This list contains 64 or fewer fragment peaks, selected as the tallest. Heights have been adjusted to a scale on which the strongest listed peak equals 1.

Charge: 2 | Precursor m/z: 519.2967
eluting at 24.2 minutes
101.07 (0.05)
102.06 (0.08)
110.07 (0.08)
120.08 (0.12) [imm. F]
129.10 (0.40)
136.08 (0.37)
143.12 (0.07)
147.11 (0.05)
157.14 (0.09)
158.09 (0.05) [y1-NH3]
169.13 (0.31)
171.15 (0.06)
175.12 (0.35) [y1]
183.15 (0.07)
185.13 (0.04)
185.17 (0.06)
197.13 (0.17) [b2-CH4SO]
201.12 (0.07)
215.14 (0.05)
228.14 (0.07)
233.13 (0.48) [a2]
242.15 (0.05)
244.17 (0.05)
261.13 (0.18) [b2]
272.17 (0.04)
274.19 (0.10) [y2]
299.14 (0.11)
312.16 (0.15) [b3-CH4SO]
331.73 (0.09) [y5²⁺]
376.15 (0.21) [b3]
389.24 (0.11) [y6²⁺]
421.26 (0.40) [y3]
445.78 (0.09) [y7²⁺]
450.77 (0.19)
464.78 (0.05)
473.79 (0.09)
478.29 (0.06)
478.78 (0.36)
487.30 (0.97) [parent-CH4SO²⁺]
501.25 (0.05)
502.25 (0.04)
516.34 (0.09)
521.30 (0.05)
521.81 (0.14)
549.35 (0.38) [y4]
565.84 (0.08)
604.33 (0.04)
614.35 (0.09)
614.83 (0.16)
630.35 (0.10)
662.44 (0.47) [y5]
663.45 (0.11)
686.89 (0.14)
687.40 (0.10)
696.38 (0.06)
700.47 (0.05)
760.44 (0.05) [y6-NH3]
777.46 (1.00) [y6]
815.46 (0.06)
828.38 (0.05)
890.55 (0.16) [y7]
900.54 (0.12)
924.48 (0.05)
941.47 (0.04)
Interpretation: M(+15.99)LDLKFVR 0.99
Modifications: oxidation on M1
Molecular formula: C47H80N12O12S
Monoisotopic mass: 1036.5739 Da
Mass error: +4.7 ppm
Order not shown by the fragments: none

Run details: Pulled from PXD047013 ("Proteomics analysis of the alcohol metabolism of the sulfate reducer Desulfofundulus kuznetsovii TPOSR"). Material from Desulfofundulus sp. TPOSR was analysed. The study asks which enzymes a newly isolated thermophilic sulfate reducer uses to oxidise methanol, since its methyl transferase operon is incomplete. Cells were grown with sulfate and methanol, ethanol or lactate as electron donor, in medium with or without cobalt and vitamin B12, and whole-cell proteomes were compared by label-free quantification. Recorded for this sample: strain: TPOSR (DSM 110707); genome: GCF_011393055.1; material: cells; treatment: lactate (20 mM) as electron donor; time: mid-exponential phase. The enzyme used for digestion was trypsin. The instrument was Orbitrap Exploris 480, and the fragmentation method was HCD.